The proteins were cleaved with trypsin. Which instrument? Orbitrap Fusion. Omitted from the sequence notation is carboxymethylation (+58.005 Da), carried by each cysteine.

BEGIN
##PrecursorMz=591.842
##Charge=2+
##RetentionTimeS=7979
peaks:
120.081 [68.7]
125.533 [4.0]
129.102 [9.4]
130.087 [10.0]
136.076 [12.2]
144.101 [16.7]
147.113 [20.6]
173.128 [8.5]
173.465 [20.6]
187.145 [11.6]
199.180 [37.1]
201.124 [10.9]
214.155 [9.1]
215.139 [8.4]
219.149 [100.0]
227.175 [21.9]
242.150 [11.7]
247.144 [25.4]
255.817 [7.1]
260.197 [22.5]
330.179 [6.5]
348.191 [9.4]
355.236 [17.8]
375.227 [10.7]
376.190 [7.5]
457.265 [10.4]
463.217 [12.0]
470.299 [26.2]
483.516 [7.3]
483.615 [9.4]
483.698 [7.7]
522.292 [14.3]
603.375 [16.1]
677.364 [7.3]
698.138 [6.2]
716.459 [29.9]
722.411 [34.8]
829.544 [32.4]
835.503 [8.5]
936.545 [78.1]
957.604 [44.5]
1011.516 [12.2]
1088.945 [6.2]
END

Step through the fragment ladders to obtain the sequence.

The neutral mass calculated from the precursor m/z 591.842 and charge 2+ is 1181.669 Da.

y ions, from the C-terminus, starting at water plus a proton (19.018):
y1 147.113: +128.095 = K
y2 260.197: +113.084 = L/I
y3 375.227: +115.030 = D
y4 522.292: +147.065 = F
y6 722.411: +200.119 = possibly L/I + S, or T + V
y7 835.503: +113.092 = L/I
y8 936.545: +101.042 = T
Last y ion to MH+: 246.13 = possibly F + V

The b series is read from the N-terminus and starts from a proton (1.007):
b2 247.144: +246.137 = possibly F + V
b3 348.191: +101.047 = T

These steps get as far as {246.137}TL{200.119}FDLK, leaving the gaps open. Leu and Ile weigh the same, so both are written L.

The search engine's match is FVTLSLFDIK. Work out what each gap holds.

The gap of 246.137 is FV, calculated 246.137.
The gap of 200.119 is SL, calculated 200.116.
Calculated mass 1181.670 Da; observed 1181.669 Da.

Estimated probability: 99%
Peak assignments:
219.15,a2
936.55,y8
120.08,imm(F)
722.41,y6
247.14,b2
260.20,y2
147.11,y1
522.29,y4
463.22,int(SLFD)
187.15,int(TL-CO)
201.12,int(VT)
375.23,y3
130.09,y1-NH3
348.19,b3
129.10,y1-H2O
173.13,int(VT-CO)
835.50,y7
215.14,int(TL)
376.19,int(LFD)
330.18,b3-H2O